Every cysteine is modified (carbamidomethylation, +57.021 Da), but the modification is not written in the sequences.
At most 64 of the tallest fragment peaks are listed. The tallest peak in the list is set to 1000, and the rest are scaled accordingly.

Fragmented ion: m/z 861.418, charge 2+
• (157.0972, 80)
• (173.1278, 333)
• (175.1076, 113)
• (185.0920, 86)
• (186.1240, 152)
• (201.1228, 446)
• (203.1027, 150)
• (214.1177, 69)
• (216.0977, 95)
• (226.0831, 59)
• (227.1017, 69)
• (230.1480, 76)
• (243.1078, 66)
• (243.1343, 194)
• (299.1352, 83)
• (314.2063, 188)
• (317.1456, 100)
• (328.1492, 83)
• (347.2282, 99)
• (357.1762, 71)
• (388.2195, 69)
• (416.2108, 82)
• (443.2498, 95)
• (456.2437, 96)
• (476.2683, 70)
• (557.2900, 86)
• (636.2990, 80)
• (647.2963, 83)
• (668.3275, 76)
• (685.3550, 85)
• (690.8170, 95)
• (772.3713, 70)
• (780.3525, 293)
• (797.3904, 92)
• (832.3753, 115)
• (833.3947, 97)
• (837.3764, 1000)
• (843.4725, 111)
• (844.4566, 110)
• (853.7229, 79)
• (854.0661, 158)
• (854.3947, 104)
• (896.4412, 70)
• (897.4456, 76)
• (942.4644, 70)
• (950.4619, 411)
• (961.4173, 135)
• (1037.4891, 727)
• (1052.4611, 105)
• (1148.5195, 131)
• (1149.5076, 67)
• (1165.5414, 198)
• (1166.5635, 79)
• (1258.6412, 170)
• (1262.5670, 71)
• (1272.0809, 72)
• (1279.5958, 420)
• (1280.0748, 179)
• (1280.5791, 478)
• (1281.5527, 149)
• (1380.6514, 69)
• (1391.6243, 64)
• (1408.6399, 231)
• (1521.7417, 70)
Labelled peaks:
347.2282 y3 +SLK
476.2683 y4 +E
636.2990 y5 +C
780.3525 y7 +GS
837.3764 y8 +G
950.4619 y9 +L
1037.4891 y10 +S
1165.5414 y11 +Q
1279.5958 y12 +N
1408.6399 y13 +E
201.1228 b2 +SL
314.2063 b3 +L
443.2498 b4 +E
557.2900 b5 +N
685.3550 b6 +Q
772.3713 b7 +S
1148.5195 y11-NH3
1262.5670 y12-NH3
1391.6243 y13-NH3
668.3275 b6-NH3
173.1278 a2
216.0977 int(QS)
243.1078 int(NQ)
243.1343 int(LE)
357.1762 int(LEN)
Best hit: SLLENQSLGGSCESLK
Match confidence: 0.99
Modifications: only the fixed ones | Formula: C70H120N20O28S | Monoisotopic mass: 1720.8302 Da | Share of listed intensity explained: 57% | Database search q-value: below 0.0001 | Neutral mass: 1720.821 Da | Residues whose order the peaks leave open: S1-L2, G10-S11, S14-K16

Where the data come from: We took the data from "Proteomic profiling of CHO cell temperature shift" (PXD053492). Species: Cricetulus griseus. Sample conditions: strain: CHO-K1 (monoclonal antibody producing); material: cells; medium: SFM-II; treatment: 37 °C (no shift). Enzyme used for proteolysis: trypsin. The measurements used Orbitrap Eclipse as the mass spectrometer and HCD for fragmentation.